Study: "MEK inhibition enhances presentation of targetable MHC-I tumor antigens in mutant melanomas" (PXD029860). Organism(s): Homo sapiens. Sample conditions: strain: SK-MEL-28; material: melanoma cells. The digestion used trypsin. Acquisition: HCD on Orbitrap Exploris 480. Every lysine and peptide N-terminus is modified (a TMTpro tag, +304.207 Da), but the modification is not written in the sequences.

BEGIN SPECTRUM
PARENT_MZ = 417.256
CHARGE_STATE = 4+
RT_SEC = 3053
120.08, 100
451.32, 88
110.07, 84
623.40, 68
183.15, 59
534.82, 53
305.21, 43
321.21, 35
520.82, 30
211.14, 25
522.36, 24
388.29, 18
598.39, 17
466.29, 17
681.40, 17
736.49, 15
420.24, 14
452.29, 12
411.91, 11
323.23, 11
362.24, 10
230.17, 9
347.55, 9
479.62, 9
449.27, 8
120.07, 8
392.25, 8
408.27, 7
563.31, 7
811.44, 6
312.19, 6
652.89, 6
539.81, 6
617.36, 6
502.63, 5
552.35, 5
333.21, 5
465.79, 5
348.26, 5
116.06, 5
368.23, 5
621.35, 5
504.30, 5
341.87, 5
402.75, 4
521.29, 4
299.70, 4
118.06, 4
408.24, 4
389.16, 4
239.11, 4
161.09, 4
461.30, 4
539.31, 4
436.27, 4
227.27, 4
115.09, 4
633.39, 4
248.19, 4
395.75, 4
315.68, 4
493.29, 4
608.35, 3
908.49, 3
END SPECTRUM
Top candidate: GSNLRVHFK
Reliability: high
Modifications: only the fixed ones
Cleavages seen: 6 of 8
Protein match: Large ribosomal subunit protein uL22 (RPL17, P18621)
Residues: 19-27
Neutral mass: 1664.995 Da
Peak labels: 451.32 is y1; 598.39 is y2; 299.70 is y2^2; 368.23 is y3^2; 552.35 is y6^2; 652.89 is y8^2; 362.24 is b1; 449.27 is b2; 563.31 is b3; 466.29 is b6^2; 534.82 is b7^2; 608.35 is b8^2; 408.24 is b5-NH3^2; 110.07 is immonium H; 120.08 is immonium F; 305.21 is cleaved tag